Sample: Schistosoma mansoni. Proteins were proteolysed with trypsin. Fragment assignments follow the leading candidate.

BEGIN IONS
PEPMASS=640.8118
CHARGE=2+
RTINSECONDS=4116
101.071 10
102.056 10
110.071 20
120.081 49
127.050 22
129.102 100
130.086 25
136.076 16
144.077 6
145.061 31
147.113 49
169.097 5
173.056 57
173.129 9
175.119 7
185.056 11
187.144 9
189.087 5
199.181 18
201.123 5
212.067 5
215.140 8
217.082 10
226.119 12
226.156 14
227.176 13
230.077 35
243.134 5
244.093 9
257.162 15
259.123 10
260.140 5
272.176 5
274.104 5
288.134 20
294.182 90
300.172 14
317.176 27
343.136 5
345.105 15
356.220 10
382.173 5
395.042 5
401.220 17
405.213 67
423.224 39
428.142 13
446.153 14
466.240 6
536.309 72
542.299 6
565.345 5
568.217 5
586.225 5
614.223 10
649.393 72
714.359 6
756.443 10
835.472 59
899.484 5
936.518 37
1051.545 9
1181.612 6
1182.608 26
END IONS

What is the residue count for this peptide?
Number of residues: 11.

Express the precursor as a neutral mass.
With 1.00728 as the proton mass, (m/z − 1.00728) × 2 = 1279.609 Da.

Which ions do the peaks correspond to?
147.113  y1 +K
294.182  y2 +F
423.224  y3 +E
536.309  y4 +I
649.393  y5 +L
835.472  y6 +W
936.518  y7 +T
1051.545  y8 +D
173.056  b2 +N[Deamidated]G
230.077  b3 +G
345.105  b4 +D
446.153  b5 +T
129.102  y1-H2O
130.086  y1-NH3
405.213  y3-H2O
212.067  b3-H2O
428.142  b5-H2O
614.223  b6-H2O
145.061  a2
189.087  DT-CO internal
199.181  LI-CO internal
215.140  IE-CO internal
217.082  DT internal
227.176  LI internal
243.134  IE internal
260.140  TW-CO internal
272.176  WL-CO internal
274.104  GDT internal
288.134  TW internal
300.172  WL internal
356.220  LIE internal
401.220  TWL internal
542.299  WLIE internal
102.056  E immonium
120.081  F immonium

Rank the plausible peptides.
N[Deamidated]GGDTWLIEFK
Estimated confidence: 99%

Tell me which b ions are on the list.
b2, b3, b4 and b5.

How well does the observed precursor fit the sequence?
Compared with the calculated m/z (640.8115), the error amounts to +0.5 ppm.